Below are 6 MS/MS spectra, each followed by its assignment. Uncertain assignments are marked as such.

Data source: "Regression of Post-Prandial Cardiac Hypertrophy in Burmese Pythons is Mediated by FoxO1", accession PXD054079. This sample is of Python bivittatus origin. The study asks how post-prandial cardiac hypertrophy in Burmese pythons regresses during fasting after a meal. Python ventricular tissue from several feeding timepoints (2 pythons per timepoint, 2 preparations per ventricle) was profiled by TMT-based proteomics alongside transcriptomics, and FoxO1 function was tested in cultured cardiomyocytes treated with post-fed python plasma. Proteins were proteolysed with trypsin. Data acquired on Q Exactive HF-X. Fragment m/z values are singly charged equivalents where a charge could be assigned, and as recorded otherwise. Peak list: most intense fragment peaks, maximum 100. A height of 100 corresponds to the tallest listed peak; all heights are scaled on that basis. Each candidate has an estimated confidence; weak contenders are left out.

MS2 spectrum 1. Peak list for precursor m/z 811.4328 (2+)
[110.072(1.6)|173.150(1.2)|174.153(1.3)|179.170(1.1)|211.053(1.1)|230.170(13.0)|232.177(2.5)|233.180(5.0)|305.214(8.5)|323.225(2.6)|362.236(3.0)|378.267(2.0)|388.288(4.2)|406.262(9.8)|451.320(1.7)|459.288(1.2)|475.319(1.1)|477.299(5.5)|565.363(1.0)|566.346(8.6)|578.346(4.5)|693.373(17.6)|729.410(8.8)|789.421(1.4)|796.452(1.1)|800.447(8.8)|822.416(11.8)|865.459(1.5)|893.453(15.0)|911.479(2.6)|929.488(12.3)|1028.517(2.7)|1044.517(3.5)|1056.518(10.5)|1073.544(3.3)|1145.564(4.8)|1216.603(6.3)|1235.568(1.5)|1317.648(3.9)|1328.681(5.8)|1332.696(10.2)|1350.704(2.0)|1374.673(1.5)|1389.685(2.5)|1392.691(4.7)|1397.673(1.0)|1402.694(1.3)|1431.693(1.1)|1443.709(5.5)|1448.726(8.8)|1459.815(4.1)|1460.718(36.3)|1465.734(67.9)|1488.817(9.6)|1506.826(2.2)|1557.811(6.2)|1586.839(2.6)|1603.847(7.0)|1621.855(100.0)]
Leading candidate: [TMTpro]-TATDEAYK[TMTpro]D - firm
Ions assigned: precursor at 1621.855 | b4 at 693.373 | b6 at 893.453 | y5 at 929.488 | b5 at 822.416 | b7 at 1056.518 | b1 at 406.262 | b8 at 1488.817 | y4 at 800.447 | y3 at 729.410 | y2 at 566.346 | tag ion at 305.214 | y8 at 1216.603 | b2 at 477.299 | y7 at 1145.564 | b3 at 578.346 | y6 at 1044.517 | a7 at 1028.517 | y5-18 at 911.479 | a1 at 378.267 | a6 at 865.459 | b2-18 at 459.288 | int(EAYK[TMTpro]) at 796.452

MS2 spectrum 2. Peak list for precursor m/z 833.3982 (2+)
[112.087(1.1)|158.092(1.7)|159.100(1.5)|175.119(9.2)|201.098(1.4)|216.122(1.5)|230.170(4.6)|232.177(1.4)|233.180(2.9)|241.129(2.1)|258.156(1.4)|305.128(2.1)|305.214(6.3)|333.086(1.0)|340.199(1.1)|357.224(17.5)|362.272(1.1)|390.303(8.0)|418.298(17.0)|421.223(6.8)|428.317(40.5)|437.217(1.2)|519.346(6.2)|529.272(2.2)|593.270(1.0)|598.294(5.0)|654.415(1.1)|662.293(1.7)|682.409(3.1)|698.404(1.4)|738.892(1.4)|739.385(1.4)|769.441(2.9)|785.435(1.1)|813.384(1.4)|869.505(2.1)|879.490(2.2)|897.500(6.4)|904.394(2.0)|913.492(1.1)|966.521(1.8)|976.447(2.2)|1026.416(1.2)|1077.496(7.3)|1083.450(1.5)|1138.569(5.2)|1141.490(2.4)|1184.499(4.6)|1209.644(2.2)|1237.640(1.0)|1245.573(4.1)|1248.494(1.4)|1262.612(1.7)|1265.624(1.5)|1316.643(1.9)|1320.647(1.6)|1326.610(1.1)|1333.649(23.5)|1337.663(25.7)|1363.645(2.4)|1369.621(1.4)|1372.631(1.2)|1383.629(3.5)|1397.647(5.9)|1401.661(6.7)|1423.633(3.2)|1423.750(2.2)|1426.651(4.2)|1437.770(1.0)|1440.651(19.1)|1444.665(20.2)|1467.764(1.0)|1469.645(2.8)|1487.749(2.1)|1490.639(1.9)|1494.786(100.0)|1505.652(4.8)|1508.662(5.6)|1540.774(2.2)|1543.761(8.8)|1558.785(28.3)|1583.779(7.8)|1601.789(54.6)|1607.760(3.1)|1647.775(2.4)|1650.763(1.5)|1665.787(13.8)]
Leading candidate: [TMTpro]-ITYSQC[Carbamidomethyl]GDVM[Dioxidation]R - tentative
Ions assigned: b1 at 418.298 | precursor at 1665.787 | y1 at 175.119 | a1 at 390.303 | b5 at 897.500 | tag ion at 305.214 | b2 at 519.346 | b3 at 682.409 | b4 at 769.441 | b5-18 at 879.490 | a5 at 869.505 | y1-17 at 158.092 | y10 at 1248.494 | y3 at 437.217 | imm R-17 at 112.087 | a3 at 654.415

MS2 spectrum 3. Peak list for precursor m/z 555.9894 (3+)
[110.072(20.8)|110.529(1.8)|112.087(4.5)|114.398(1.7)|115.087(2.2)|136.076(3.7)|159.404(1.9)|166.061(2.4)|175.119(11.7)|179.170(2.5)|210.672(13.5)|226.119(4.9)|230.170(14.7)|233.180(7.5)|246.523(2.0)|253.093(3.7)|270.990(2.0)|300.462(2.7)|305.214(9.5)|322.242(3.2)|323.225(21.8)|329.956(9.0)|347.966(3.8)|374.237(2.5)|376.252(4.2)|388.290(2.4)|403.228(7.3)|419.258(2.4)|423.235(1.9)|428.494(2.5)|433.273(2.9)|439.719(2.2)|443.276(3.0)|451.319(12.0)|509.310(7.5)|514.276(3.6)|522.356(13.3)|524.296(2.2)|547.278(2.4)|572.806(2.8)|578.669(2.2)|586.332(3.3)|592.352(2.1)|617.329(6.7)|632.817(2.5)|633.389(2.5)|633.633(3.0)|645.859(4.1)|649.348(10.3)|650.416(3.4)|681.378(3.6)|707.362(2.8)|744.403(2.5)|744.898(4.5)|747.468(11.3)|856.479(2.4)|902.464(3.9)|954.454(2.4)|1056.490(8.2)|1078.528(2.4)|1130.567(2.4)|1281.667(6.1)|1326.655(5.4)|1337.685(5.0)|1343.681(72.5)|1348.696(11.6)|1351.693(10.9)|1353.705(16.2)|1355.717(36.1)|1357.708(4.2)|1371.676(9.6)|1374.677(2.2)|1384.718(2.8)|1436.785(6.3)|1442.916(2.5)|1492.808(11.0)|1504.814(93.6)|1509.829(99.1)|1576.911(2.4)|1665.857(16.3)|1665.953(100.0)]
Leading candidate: [TMTpro]-AGTDRNPQAK[TMTpro] - good
Ions assigned: precursor at 1665.953 | y2 at 522.356 | y1 at 451.319 | y4 at 747.468 | b4 at 649.348 | tag ion at 305.214 | y6^2+ at 509.310 | b5^2+ at 403.228 | imm R-17 at 112.087 | b1 at 376.252 | y9^2+ at 645.859 | b6-17 at 902.464 | y3 at 650.416 | b2 at 433.273 | b8^2+ at 572.806 | y4^2+ at 374.237 | y3-17 at 633.389

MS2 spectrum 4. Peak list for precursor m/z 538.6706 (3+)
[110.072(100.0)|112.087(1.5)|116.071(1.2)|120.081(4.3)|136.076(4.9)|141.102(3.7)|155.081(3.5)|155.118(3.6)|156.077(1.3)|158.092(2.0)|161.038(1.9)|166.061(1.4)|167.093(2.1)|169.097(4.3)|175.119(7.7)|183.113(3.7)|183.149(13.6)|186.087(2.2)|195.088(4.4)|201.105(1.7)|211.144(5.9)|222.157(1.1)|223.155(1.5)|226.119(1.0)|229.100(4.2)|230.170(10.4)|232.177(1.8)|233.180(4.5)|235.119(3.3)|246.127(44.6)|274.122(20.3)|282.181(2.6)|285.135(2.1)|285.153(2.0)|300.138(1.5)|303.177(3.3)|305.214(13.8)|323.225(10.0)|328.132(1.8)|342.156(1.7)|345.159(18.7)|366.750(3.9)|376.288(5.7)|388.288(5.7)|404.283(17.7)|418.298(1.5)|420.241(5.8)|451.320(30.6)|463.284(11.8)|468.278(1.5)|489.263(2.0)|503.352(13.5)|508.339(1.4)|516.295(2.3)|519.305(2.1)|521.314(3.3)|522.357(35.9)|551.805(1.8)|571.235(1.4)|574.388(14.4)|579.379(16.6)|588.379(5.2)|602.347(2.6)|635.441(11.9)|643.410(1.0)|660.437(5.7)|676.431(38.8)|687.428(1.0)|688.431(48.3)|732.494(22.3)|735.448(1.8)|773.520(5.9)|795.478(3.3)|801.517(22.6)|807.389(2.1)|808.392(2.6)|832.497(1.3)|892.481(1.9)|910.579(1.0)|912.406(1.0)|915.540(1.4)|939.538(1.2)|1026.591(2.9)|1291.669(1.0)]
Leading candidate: [TMTpro]-VVANLHPGAK[TMTpro] - firm
Ions assigned: imm H at 110.072 | b4 at 688.431 | y4 at 676.431 | y2 at 522.357 | y1 at 451.320 | b5 at 801.517 | b1 at 404.283 | y3 at 579.379 | b3 at 574.388 | tag ion at 305.214 | b2 at 503.352 | a5 at 773.520 | a1 at 376.288 | a4 at 660.437 | int(PG) at 155.081 | int(HP) at 235.119 | int(AN) at 186.087 | int(AN-28) at 158.092 | int(VAN) at 285.153 | int(PGA) at 226.119

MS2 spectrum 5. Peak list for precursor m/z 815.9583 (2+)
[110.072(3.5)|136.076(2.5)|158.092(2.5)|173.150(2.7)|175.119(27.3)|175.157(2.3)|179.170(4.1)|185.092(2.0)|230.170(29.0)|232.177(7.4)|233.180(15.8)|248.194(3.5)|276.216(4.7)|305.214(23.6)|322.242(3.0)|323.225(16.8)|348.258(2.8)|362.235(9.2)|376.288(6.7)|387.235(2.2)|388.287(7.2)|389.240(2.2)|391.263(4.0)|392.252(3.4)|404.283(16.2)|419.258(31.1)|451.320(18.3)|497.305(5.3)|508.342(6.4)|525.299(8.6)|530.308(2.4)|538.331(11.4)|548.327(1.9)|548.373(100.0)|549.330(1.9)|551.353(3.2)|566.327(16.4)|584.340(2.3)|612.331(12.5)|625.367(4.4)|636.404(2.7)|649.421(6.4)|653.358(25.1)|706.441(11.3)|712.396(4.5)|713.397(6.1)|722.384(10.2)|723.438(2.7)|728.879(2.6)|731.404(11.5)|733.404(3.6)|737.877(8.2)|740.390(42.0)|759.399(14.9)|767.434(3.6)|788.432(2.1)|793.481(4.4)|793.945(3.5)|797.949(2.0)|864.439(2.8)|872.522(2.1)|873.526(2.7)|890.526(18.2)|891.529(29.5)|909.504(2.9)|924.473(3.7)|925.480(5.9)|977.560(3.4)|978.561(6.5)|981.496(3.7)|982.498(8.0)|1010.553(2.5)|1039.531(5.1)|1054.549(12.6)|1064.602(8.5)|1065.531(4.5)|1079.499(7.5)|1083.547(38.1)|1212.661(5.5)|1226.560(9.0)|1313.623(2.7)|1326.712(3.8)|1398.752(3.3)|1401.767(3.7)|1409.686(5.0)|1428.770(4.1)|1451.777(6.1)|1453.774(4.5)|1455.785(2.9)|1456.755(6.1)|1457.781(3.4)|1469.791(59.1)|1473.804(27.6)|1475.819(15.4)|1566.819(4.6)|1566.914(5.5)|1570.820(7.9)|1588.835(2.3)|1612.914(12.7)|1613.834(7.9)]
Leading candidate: [TMTpro]-NFSSPSGTPK[TMTpro] via the M+1 peak - firm
Ions assigned: y2 at 548.373 | b4 at 740.390 | b1 at 419.258 | y6 13C at 891.529 | b3 at 653.358 | tag ion at 305.214 | y1 at 451.320 | y6 at 890.526 | b2 at 566.327 | a2 at 538.331 | y4 at 706.441 | b4-18 at 722.384 | b7 13C at 982.498 | y7 13C at 978.561 | y3 at 649.421 | a4 13C at 713.397 | b6 13C at 925.480 | a4 at 712.396 | a3 at 625.367 | y5 at 793.481 | a1 at 391.263 | b7 at 981.496 | b6 at 924.473 | y7 at 977.560 | y6-18 13C at 873.526 | y6-18 at 872.522

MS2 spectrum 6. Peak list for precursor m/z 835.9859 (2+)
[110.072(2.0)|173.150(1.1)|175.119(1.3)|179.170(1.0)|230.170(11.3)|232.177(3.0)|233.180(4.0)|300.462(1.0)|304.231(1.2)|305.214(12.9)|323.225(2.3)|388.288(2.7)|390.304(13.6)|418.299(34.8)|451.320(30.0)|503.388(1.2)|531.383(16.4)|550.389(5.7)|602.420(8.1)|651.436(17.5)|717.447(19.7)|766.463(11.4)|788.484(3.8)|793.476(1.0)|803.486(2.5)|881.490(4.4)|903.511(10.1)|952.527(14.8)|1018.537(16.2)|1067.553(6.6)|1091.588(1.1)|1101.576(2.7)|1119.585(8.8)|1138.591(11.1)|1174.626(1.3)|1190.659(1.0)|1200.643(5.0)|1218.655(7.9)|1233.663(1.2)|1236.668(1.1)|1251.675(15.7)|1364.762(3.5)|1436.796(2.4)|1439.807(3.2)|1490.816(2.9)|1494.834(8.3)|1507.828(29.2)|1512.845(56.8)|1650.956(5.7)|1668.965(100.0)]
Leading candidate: [TMTpro]-IIADADDTVK[TMTpro] via the M+2 peak - good
Ions assigned: precursor at 1668.965 | b1 at 418.299 | y1 at 451.320 | b4 at 717.447 | y3 at 651.436 | b2 at 531.383 | b7 at 1018.537 | y9 at 1251.675 | y6 at 952.527 | a1 at 390.304 | tag ion at 305.214 | y4 at 766.463 | y8 at 1138.591 | b6 at 903.511 | b8 at 1119.585 | b3 at 602.420 | b9 at 1218.655 | y7 at 1067.553 | y2 at 550.389 | b9-18 at 1200.643 | y5 at 881.490 | b5 at 788.484 | b8-18 at 1101.576 | y9-18 at 1233.663 | a2 at 503.388 | a8 at 1091.588 | a9 at 1190.659